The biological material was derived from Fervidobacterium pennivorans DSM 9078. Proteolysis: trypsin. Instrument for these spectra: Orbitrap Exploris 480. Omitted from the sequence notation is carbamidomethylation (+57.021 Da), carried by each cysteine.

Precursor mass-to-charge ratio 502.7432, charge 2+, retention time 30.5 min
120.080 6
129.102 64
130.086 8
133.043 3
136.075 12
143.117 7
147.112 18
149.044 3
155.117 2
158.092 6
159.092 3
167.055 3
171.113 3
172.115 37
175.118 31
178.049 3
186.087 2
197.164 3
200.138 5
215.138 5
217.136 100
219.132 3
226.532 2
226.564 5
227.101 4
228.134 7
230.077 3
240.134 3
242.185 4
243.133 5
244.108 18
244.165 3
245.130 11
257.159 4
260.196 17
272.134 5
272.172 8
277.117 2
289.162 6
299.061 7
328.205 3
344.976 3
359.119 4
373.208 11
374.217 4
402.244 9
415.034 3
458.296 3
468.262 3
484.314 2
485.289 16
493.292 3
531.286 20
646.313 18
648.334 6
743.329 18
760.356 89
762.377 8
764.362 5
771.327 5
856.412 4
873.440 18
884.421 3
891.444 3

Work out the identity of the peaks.
y1 175.118
y2 289.162
y3 402.244
y4 531.286
y5 646.313
y6 760.356
y7 873.440
b2 245.130
y1-NH3 158.092
y2-NH3 272.134
y6-NH3 743.329
y7-NH3 856.412
a2 217.136
int(IN-CO) 200.138
int(EL-CO) 215.138
int(IN) 228.134
int(ND) 230.077
int(EL) 243.133
int(NDE) 359.119

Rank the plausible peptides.
1. MINDELNR | 0.99

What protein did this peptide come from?
Uncharacterized protein involved in exopolysaccharide biosynthesis (Ferpe_0101, H9U9S0), residues 320 to 327.

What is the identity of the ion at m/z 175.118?
m/z 175.118, ion y1, the last residue (R), charge 1+.

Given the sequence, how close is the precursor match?
Using the theoretical m/z of 502.7451, one obtains an error of -3.8 ppm.